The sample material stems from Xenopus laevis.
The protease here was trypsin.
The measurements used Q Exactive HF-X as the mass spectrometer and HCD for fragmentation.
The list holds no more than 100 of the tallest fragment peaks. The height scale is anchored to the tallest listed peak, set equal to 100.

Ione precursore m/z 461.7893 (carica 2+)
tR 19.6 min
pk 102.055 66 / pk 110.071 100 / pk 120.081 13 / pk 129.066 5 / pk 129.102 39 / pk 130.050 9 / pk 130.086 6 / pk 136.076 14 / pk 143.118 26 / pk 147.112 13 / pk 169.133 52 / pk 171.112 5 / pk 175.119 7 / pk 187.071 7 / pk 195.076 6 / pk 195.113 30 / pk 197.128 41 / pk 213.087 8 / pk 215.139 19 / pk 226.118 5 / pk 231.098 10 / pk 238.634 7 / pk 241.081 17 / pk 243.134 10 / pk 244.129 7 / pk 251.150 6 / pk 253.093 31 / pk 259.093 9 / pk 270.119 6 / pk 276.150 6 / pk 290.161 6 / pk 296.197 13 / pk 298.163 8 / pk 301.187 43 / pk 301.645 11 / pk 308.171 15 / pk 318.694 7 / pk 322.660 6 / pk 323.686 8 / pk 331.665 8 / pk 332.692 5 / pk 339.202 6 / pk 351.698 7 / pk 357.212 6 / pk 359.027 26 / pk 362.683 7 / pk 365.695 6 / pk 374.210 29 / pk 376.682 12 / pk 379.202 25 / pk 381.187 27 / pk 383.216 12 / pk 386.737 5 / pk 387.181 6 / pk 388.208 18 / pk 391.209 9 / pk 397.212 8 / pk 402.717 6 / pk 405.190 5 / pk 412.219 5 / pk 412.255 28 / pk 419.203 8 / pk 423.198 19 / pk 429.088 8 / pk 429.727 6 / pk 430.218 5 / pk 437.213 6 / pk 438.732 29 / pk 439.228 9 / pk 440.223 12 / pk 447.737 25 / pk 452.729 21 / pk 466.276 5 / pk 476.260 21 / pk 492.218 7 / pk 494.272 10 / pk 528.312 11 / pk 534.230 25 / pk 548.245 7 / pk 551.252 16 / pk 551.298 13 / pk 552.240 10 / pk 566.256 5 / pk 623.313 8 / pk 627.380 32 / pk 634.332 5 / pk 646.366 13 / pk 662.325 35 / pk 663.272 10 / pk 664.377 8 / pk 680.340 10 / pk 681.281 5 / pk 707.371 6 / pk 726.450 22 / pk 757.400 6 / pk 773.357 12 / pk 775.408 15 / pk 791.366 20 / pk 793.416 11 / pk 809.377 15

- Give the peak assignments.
  y1 +K: 147.11
y3 +PG: 301.19
y5 +VQ: 528.31
y6 +V: 627.38
y7 +V: 726.45
y8++ +P: 412.26
b2 +VP: 197.13
b3 +V: 296.20
y1-H2O: 129.10
y1-NH3: 130.09
y4-NH3: 412.22
a2: 169.13

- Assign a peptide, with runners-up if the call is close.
  VPVVVQPGK
Chance of being right: 99%
Alternatives: none close

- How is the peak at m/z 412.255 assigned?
  That's y8++ at m/z 412.255, in other words the last 8 residues (PVVVQPGK), charge 2+.

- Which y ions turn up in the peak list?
  y1, y3, y5, y6, y7 and y8.

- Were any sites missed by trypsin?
  No missed sites.